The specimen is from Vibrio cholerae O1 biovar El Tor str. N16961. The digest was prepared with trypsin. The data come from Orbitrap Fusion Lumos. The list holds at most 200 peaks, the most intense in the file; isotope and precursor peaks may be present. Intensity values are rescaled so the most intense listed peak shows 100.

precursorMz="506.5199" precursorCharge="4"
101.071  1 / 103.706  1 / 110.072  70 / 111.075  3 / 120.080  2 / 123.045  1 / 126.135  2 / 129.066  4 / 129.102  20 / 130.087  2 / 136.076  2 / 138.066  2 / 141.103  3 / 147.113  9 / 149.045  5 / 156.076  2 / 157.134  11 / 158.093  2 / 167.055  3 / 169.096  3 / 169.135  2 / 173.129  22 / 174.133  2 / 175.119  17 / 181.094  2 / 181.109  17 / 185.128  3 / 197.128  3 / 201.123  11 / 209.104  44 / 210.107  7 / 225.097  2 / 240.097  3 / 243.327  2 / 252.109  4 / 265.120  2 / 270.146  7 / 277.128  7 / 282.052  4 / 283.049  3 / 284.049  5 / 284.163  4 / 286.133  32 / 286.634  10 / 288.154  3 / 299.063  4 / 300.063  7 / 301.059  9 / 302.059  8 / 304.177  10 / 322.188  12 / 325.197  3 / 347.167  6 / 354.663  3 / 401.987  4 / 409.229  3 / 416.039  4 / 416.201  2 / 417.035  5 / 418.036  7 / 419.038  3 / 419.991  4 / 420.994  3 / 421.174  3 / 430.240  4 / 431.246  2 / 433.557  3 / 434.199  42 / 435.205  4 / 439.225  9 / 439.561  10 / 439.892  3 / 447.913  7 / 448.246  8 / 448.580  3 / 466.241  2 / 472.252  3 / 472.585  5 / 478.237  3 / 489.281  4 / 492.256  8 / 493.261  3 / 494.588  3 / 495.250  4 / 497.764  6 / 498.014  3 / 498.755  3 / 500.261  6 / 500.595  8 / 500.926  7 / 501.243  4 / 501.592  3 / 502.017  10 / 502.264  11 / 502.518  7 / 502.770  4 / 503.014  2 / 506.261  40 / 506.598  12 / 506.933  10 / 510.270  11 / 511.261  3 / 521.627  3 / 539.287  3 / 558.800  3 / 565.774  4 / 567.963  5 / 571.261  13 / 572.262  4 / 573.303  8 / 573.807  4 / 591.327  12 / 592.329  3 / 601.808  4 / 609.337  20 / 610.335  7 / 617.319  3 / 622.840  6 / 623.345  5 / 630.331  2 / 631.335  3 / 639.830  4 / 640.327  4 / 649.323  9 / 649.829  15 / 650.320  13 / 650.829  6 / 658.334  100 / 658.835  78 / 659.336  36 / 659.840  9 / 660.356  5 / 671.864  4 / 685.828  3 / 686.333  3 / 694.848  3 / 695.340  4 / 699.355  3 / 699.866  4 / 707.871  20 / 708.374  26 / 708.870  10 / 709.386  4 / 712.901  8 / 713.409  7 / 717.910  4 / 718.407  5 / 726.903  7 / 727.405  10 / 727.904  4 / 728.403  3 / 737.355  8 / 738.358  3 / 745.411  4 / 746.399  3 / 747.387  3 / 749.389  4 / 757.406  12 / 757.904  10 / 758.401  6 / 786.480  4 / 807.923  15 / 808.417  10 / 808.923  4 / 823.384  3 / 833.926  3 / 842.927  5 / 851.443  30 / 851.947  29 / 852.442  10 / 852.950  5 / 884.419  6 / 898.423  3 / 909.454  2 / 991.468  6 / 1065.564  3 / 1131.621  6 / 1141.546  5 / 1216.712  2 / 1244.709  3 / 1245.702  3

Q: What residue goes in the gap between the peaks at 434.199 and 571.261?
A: The gap is 137.062, which matches histidine (H), residue mass 137.059.

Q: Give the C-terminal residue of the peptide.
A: R (arginine).

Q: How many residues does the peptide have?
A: 19 residues in total.

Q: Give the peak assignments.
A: 175.119 is y1+; 347.167 is y3+; 434.199 is y4+; 571.261 is y5+; 286.133 is y5++; 354.663 is y6++; 991.468 is y9+; 658.334 is y12++; 439.225 is y12+++; 707.871 is y13++; 472.252 is y13+++; 757.406 is y14++; 807.923 is y15++; 851.443 is y16++; 567.963 is y16+++; 209.104 is b2+; 322.188 is b3+; 510.270 is b5+; 609.337 is b6+; 726.903 is b14++; 158.093 is y1-NH3+; 277.128 is y5-H2O++; 565.774 is y10-NH3++; 649.323 is y12-H2O++; 649.829 is y12-NH3++; 699.355 is y13-NH3++; 842.927 is y16-NH3++; 304.177 is b3-H2O+; 492.256 is b5-H2O+; 591.327 is b6-H2O+; 717.910 is b14-H2O++; 181.109 is a2+; 502.017 is parent-H2O++++; 502.264 is parent-NH3++++; 141.103 is PA-CO internal; 157.134 is AI-CO internal; 169.096 is PA internal; 169.135 is VP-CO internal; 173.129 is IS-CO internal; 185.128 is AI internal; 197.128 is VP internal; 201.123 is IS internal; 225.097 is SH internal; 270.146 is STV-H2O internal; 288.154 is STV internal; 325.197 is PAR internal; 110.072 is imm H; 111.075 is imm H isotope; 174.133 is IS-CO internal isotope; 210.107 is b2+ isotope; 286.634 is y5++ isotope; 435.205 is y4+ isotope; 439.561 is y12+++ isotope; 439.892 is y12+++ 2nd isotope; 472.585 is y13+++ isotope; 493.261 is b5-H2O+ isotope; 502.518 is parent-NH3++++ isotope; 502.770 is parent-NH3++++ 2nd isotope; 572.262 is y5+ isotope; 592.329 is b6-H2O+ isotope; 610.335 is b6+ isotope; 658.835 is y12++ isotope; 659.336 is y12++ 2nd isotope; 659.840 is y12++ 3rd isotope; 708.374 is y13++ isotope; 708.870 is y13++ 2nd isotope; 718.407 is b14-H2O++ isotope; 727.405 is b14++ isotope; 727.904 is b14++ 2nd isotope; 728.403 is b14++ 3rd isotope; 757.904 is y14++ isotope; 758.401 is y14++ 2nd isotope; 808.417 is y15++ isotope; 808.923 is y15++ 2nd isotope; 851.947 is y16++ isotope; 852.442 is y16++ 2nd isotope; 852.950 is y16++ 3rd isotope

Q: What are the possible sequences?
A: HAISTVVPARPVSHHSGDR, 99%